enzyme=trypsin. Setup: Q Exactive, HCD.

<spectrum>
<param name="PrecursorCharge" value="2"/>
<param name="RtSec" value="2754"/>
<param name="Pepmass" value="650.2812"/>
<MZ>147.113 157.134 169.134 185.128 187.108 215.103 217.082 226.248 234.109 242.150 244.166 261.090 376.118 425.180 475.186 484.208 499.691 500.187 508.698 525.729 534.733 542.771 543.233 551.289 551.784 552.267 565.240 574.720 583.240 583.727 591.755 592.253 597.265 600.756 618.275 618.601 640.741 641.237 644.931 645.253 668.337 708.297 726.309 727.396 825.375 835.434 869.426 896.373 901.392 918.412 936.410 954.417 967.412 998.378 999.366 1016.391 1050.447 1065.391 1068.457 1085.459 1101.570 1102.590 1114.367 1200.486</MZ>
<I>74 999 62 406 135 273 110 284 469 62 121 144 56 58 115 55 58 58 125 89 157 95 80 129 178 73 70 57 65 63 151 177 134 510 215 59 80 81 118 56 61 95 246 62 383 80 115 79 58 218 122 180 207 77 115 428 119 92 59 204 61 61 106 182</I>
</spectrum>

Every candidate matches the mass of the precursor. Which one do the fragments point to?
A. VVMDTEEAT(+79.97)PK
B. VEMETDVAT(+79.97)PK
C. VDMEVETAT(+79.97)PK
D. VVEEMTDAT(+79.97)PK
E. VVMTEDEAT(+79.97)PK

Option C. b and y ions matched: 5 for A, 5 for B, 12 for C, 5 for D and 5 for E.

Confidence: very strong
Marked peaks: 147.113 = y1, 187.108 = a2, 215.103 = b2, 244.166 = y2, 376.118 = int. DME, 425.180 = y3, 475.186 = b4, 543.233 = y9^2, 597.265 = y5, 708.297 = y6-H2O, 726.309 = y6, 727.396 = y7-H3PO4, 825.375 = y7, 936.410 = y8-H2O, 954.417 = y8, 1085.459 = y9, 1200.486 = y10